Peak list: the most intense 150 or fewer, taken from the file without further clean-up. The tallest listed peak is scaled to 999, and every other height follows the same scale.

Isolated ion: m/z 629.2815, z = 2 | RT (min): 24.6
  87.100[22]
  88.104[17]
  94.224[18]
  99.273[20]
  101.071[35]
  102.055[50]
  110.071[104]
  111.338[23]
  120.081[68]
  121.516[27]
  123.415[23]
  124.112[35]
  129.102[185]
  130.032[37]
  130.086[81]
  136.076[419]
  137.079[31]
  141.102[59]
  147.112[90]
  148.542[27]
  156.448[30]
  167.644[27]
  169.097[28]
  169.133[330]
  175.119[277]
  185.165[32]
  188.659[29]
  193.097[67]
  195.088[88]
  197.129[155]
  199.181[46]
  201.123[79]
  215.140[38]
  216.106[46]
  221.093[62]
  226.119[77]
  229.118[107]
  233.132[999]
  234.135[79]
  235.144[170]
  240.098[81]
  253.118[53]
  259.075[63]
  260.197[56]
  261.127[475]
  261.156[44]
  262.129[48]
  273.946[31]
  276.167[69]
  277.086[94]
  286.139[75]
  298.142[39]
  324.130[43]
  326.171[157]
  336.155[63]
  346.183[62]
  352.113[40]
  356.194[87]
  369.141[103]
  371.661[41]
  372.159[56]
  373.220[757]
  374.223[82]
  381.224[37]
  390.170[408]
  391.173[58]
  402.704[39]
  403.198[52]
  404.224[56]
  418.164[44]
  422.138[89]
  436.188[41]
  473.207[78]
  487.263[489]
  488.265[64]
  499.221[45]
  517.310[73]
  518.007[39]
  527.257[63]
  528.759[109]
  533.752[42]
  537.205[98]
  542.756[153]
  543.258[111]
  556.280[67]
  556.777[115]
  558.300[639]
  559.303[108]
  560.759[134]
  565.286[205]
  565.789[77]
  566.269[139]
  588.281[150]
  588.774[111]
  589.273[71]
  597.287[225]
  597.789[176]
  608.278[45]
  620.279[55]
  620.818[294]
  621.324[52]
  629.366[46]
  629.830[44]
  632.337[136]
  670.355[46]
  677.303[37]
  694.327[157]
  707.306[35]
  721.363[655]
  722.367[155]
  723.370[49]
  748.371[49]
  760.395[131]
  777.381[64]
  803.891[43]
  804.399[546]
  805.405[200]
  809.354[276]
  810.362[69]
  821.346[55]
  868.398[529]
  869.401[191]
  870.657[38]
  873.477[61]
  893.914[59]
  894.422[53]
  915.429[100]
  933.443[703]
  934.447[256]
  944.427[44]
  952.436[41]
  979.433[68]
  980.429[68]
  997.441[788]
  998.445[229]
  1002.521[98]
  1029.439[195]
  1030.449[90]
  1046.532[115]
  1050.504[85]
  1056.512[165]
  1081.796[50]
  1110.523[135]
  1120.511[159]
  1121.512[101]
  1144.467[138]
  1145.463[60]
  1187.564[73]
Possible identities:
- M(ox)LEM(ox)YANPTR, high
Modifications: oxidation on M1 and oxidation on M4
Theoretical neutral mass: 1256.5529 Da
Precursor mass error: -3.6 ppm
Intensity explained: 58%
Cleavages seen: 9 of 9
Residues the ladder does not order: none
Annotation: y1 = 175.119 | y2 = 276.167 | y3 = 373.220 | y4 = 487.263 | y5 = 558.300 | y6 = 721.363 | y7 = 868.398 | y8 = 997.441 | y8^2+ = 499.221 | y9 = 1110.523 | b2 = 261.127 | b3 = 390.170 | b4 = 537.205 | y3-NH3 = 356.194 | y7-CH4SO = 804.399 | y8-CH4SO = 933.443 | y8-H2O = 979.433 | y9-CH4SO = 1046.532 | b2-CH4SO = 197.129 | b3-CH4SO = 326.171 | b3-H2O = 372.159 | b4-CH4SO = 473.207 | b6-CH4SO = 707.306 | b7-CH4SO = 821.346 | a2 = 233.132 | prec-CH4SO^2+ = 597.287 | prec-H2O^2+ = 620.279 | internal-EM(ox)-H2O = 259.075 | internal-EM(ox) = 277.086 | immonium E = 102.055 | immonium Y = 136.076 | immonium Y iso1 = 137.079 | a2 iso1 = 234.135 | b2 iso1 = 262.129 | y3 iso1 = 374.223 | b3 iso1 = 391.173 | y4 iso1 = 488.265 | y5 iso1 = 559.303 | prec-CH4SO^2+ iso1 = 597.789 | y6 iso1 = 722.367 | y6 iso2 = 723.370 | y7-CH4SO iso1 = 805.405 | y7 iso1 = 869.401 | y8-CH4SO iso1 = 934.447 | y8-H2O iso1 = 980.429 | y8 iso1 = 998.445

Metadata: Organism(s): Prevotella intermedia ATCC 25611 = DSM 20706. Sample conditions: strain: ATCC 25611. The sample was digested using trypsin. What were the spectra measured on? Orbitrap Fusion Lumos.